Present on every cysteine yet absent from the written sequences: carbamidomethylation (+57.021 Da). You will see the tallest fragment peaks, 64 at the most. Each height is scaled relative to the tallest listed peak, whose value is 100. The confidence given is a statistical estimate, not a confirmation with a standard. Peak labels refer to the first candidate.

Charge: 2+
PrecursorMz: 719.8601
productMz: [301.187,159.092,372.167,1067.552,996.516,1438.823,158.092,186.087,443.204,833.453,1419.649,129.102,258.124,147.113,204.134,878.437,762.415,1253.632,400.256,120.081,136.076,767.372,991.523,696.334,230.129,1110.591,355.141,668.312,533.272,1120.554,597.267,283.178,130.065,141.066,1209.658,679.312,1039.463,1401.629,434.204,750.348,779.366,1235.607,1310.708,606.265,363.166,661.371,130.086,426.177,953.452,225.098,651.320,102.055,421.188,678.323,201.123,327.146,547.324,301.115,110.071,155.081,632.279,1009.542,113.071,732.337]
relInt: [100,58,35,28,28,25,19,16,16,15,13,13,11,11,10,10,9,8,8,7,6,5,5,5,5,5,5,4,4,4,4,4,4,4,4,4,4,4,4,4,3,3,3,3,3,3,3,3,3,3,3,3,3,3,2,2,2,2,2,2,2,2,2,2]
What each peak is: 301.187 [y3] | 159.092 [imm. W] | 372.167 [b3] | 1067.552 [y10] | 996.516 [y9] | 158.092 [a2] | 186.087 [b2] | 443.204 [b4] | 833.453 [y8] | 129.102 [y1-H2O] | 258.124 [internal-AW] | 147.113 [y1] | 204.134 [y2] | 762.415 [y7] | 1253.632 [y11] | 400.256 [y4] | 120.081 [imm. F] | 136.076 [imm. Y] | 230.129 [internal-AW-CO] | 355.141 [b3-NH3] | 283.178 [y3-H2O] | 1039.463 [b9] | 434.204 [internal-ATNF] | 606.265 [b5] | 363.166 [internal-TNF] | 661.371 [y6] | 130.086 [y1-NH3] | 426.177 [b4-NH3] | 421.188 [internal-WAY] | 547.324 [y5] | 155.081 [internal-PG]
Putative peptide: NAWAYATNFVPGK [99%]
PTMs: none; Explained intensity: 75%; Cleavages seen: 11 of 12; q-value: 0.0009; Measured neutral mass: 1437.706 Da; Specificity: one end was not made by the enzyme; Order taken from the database: N1-A2

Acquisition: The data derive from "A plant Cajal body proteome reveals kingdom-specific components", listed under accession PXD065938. The sample was obtained from Nicotiana benthamiana. The sample was digested using trypsin. Fragment peaks have been charge-reduced to 1+ wherever their charge could be determined.